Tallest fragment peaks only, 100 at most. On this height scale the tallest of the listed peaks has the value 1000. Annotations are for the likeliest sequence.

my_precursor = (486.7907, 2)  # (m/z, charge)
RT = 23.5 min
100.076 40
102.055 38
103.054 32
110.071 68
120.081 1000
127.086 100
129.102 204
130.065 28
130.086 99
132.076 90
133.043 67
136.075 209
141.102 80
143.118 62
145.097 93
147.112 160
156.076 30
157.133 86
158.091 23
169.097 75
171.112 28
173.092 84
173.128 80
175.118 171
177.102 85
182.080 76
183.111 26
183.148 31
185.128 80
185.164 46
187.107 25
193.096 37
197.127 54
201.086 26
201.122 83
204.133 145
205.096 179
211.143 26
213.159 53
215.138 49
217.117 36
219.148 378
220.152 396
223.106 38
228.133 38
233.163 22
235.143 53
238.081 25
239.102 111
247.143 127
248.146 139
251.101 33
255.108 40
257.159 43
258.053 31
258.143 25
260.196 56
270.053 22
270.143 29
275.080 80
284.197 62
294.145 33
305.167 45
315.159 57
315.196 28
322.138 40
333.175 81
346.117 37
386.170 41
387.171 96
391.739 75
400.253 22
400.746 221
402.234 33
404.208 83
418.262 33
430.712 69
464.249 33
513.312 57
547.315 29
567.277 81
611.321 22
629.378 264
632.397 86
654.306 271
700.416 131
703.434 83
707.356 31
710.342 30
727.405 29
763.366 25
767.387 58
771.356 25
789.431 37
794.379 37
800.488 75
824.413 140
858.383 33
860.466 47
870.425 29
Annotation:
- 147.11: y1
- 260.20: y2
- 418.26: y4
- 632.40: y6
- 703.43: y7
- 800.49: y8
- 400.75: y8^2
- 173.09: b2
- 270.14: b3
- 129.10: y1-H2O
- 130.09: y1-NH3
- 400.25: y4-H2O
- 391.74: y8-H2O^2
- 145.10: a2
Potential peptides: {"ATPATLASLK": 0.90}
Elemental formula: C43H77N11O14
Monoisotopic mass: 971.5651 Da
Precursor mass error: +1.7 ppm
Share of listed intensity explained: 16%
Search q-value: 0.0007

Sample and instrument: The analysed material came from Arabidopsis thaliana. Experimental condition: material: anthers; time: flower stage 12-15; genotype: QQS overexpression (35S:QQS-GFP); extract: anti-GFP immunoprecipitation. Digestion enzyme: trypsin. MS/MS on LTQ, fragmentation by HCD.